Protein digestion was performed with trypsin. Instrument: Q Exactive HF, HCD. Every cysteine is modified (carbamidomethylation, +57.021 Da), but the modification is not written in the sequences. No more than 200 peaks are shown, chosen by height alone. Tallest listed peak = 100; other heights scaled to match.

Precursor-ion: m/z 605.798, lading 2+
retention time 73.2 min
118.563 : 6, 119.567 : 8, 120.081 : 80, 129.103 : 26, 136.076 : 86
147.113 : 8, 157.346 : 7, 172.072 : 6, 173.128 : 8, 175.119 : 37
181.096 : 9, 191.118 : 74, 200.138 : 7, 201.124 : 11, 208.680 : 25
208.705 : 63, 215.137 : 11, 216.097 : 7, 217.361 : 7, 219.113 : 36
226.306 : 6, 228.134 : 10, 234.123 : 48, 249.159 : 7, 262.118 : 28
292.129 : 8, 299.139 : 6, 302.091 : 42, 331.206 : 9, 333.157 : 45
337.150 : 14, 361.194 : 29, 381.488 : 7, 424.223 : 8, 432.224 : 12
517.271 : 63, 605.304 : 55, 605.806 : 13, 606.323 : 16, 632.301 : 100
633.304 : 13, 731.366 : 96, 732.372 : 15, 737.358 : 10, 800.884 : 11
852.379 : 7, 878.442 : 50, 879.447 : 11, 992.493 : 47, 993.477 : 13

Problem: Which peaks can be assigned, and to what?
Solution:
175.119,y_1 +R
331.206,y_3 +GV
517.271,y_5 +GE
632.301,y_6 +D
731.366,y_7 +V
878.442,y_8 +F
992.493,y_9 +N
219.113,b_2 +AF
333.157,b_3 +N
191.118,a_2
234.123,internal FN-CO
262.118,internal FN
120.081,imm. F
633.304,y_6 isotope
732.372,y_7 isotope
879.447,y_8 isotope

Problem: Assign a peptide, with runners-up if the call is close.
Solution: AFNFVDGEGVR
Probability correct: 0.99
Could also be: none found

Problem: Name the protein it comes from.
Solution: Anaerobic ribonucleoside-triphosphate reductase-activating protein (BSQ49_03240, A0A3Q8CY93, Liquorilactobacillus hordei), residues 34 to 44.